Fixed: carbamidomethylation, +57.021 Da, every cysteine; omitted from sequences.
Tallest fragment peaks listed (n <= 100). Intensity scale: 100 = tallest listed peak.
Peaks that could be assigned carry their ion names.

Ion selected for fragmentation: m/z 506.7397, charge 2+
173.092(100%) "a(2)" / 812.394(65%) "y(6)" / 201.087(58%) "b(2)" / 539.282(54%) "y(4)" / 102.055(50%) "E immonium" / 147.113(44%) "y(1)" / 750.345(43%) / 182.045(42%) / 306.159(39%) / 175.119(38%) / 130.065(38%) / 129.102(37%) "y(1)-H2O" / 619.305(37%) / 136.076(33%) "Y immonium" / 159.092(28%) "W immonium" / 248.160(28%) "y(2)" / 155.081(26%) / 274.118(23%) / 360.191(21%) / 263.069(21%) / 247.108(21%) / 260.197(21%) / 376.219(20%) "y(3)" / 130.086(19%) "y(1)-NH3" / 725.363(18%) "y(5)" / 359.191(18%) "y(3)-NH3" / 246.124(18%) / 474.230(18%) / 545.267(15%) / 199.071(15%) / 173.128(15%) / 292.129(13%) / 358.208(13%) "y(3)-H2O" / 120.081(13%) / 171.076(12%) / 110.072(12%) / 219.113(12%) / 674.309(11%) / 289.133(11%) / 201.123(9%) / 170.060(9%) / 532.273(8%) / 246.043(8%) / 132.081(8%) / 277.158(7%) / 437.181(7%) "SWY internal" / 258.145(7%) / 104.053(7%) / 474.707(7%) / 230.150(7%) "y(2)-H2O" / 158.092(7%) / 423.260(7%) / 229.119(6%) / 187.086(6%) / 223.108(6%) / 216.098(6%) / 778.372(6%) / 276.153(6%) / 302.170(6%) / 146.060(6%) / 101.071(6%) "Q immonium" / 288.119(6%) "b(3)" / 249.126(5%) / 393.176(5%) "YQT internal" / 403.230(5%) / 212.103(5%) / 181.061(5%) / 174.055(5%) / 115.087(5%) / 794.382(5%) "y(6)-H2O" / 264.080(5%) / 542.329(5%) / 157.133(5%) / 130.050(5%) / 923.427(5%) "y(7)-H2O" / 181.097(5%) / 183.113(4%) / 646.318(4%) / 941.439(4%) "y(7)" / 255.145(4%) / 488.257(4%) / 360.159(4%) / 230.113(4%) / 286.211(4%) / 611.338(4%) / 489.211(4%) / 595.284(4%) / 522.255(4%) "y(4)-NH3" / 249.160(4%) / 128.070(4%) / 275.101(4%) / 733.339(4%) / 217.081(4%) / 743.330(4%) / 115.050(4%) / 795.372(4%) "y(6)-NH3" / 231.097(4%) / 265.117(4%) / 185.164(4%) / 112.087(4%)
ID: AESWYQTK (confident, 99%)
Mods: none
Monoisotopic mass: 1011.4662 Da
Error: -1.3 ppm
Matched intensity: 44%
Stretches of unproven order: none

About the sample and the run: The biological material was derived from Homo sapiens. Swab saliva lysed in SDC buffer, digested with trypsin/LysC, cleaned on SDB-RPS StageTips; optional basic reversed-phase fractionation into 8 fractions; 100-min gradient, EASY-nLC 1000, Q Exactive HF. Sample conditions: material: saliva; clinical group: healthy; fraction: 8. Acquired with HCD fragmentation.